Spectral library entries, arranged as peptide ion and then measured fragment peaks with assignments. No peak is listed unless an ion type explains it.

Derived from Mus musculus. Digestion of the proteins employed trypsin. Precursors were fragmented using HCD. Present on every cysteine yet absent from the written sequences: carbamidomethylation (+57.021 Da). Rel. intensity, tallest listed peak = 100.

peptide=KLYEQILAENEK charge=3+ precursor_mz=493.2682
101.071 23 Q immonium
102.055 23 E immonium
129.102 100 y1-H2O
130.086 31 y1-NH3
136.076 28 Y immonium
147.113 43 y1
157.134 13 internal-LA-CO
173.092 11 internal-AE-CO
185.129 13 internal-LA
201.087 15 internal-AE
226.082 14 internal-EN-H2O
244.093 22 internal-EN
258.145 28 y2-H2O
276.155 21 y2
293.113 15 internal-YE
315.130 15 internal-AEN
373.171 20 y3-NH3
390.198 37 y3
405.249 13 b3
421.171 19 internal-YEQ
501.230 18 y4-H2O
516.282 14 b4-H2O
519.241 25 y4
534.292 13 b4
590.278 87 y5
644.341 14 b5-H2O
645.323 17 b5-NH3
662.351 30 b5
703.362 46 y6
775.435 19 b6
Est. probability: 99%